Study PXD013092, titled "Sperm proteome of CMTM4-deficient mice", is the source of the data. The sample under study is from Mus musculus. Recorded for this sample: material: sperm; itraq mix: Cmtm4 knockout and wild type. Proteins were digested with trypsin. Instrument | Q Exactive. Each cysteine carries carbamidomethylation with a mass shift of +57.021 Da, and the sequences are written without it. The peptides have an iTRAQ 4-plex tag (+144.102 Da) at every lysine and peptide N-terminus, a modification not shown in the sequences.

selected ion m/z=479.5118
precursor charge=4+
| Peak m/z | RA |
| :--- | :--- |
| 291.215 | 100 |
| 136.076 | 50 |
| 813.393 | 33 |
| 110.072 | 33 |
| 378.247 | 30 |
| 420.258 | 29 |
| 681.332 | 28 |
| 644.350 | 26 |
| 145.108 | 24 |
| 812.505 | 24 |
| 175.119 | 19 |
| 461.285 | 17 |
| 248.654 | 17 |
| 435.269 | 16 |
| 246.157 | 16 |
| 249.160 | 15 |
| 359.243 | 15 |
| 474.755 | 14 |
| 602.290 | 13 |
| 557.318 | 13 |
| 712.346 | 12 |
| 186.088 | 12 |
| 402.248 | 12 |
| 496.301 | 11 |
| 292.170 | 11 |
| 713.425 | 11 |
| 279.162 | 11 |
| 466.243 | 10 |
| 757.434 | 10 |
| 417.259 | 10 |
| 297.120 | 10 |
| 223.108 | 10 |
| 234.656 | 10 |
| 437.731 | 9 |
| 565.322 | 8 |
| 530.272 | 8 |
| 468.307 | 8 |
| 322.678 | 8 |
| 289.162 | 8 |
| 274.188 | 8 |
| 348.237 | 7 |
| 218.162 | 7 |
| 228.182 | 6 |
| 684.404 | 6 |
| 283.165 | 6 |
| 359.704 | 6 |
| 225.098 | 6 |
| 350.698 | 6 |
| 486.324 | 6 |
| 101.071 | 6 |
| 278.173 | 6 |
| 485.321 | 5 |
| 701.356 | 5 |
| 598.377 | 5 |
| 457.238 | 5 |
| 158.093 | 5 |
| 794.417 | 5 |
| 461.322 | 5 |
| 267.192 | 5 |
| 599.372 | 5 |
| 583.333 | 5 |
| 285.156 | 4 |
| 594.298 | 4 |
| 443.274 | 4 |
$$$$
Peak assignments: 291.22 y1 +K, 420.26 y2 +E, 557.32 y3 +H, 279.16 y3^2+, 644.35 y4 +S, 322.68 y4^2+, 757.43 y5 +I, 246.16 b1 +T, 359.24 b2 +I, 496.30 b3 +H, 248.65 b3^2+, 583.33 b4 +S, 292.17 b4^2+, 437.73 b6^2+ +YQ, 466.24 b7^2+ +G, 530.27 b8^2+ +Q, 274.19 y1-NH3, 402.25 y2-H2O, 565.32 b4-H2O, 283.17 b4-H2O^2+, 457.24 b7-H2O^2+, 218.16 a1, 468.31 a3, 158.09 internal-QG-CO, 186.09 internal-QG, 225.10 internal-HS, 285.16 internal-GQV, 101.07 immonium Q, 110.07 immonium H, 136.08 immonium Y, 145.11 intact tag
Peptide call: TIHSYQGQVISHEK
Reliability: 99%
PTMs: only the fixed ones; Precursor mass error: -1.1 ppm; Matched intensity: 57%; Cleavages seen: 12 of 13; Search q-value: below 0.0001; Source protein: Melanoma inhibitory activity protein 2 (Mia2, Q91ZV0); Location: 1040-1053; Organism: Mus musculus